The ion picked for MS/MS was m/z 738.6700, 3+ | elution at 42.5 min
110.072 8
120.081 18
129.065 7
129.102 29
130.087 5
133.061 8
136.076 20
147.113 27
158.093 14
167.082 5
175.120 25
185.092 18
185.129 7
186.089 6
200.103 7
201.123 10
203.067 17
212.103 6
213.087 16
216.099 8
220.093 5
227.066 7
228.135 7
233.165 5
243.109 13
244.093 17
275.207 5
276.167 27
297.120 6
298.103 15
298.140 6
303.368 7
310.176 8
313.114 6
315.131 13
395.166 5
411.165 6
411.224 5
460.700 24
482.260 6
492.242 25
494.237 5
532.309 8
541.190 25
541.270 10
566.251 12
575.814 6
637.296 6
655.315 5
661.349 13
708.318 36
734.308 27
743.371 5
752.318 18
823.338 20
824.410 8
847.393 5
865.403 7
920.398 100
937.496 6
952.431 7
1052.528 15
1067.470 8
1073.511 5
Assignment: EEVHAADLSDQVPDTDSETR
Posterior probability: 0.99
Mods: none
Matched intensity: 56%
Cleavages seen: 12 of 19
Protein's organism: Felis catus
Neutral mass: 2212.988 Da
Order not shown by the fragments: E1-A5, Q11-V12, T15-D16, S17-E18
Labelled peaks:
175.120,y1+
276.167,y2+
492.242,y4+
708.318,y6+
823.338,y7+
920.398,y8+
460.700,y8++
566.251,b5+
637.296,b6+
752.318,b7+
865.403,b8+
952.431,b9+
1067.470,b10+
158.093,y1-NH3+
734.308,b7-H2O+
847.393,b8-H2O+
185.092,int(PD-CO)
201.123,int(LS)
203.067,int(SD)
213.087,int(PD)
216.099,int(DQ-CO)
228.135,int(QV)
244.093,int(DQ)
395.166,int(HAAD)
110.072,imm H

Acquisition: Organism: Felis catus. Sample details: material: brain tissue; health: healthy. Enzymatic digestion was performed using trypsin. The fragmentation method was HCD, and the measurements were made on Q Exactive HF.